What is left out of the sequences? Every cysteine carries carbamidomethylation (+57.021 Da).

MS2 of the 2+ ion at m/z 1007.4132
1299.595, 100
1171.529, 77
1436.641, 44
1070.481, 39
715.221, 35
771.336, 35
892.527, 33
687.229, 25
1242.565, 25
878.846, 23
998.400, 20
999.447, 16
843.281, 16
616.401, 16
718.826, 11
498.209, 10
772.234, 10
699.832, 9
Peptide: AADCCHGATAEVSSVCYR [very high, 99%]
Molecular formula: C79H124N26O30S3
Precursor mass error: -1.0 ppm
Backbone bonds with an ion: 9 of 17
Species: Pseudomonas putida
Observed mass: 2012.812 Da
Residues whose order the peaks leave open: A1-D3, E11-V12, S13-V15, C16-R18
Assignments:
| m/z | ion |
|---|---|
| 498.209 | y3 |
| 771.336 | y6 |
| 999.447 | y8 |
| 1070.481 | y9 |
| 1171.529 | y10 |
| 1242.565 | y11 |
| 1299.595 | y12 |
| 1436.641 | y13 |
| 718.826 | y13²⁺ |
| 878.846 | y15²⁺ |
| 715.221 | b6 |
| 772.234 | b7 |
| 843.281 | b8 |
| 687.229 | a6 |
| 998.400 | precursor-H2O²⁺ |

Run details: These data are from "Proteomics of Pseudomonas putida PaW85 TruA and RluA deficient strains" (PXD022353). The analysed material came from Pseudomonas putida KT2440. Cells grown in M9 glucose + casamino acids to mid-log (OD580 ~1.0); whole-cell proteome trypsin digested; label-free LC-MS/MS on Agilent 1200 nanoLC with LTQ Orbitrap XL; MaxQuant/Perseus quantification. Sample conditions: strain: PaW85 (KT2440 isogenic); material: whole cells; genotype: rluA deletion; medium: M9 glucose + casamino acids; time: mid-log phase. The proteins underwent trypsin digestion. The instrument was LTQ Orbitrap XL.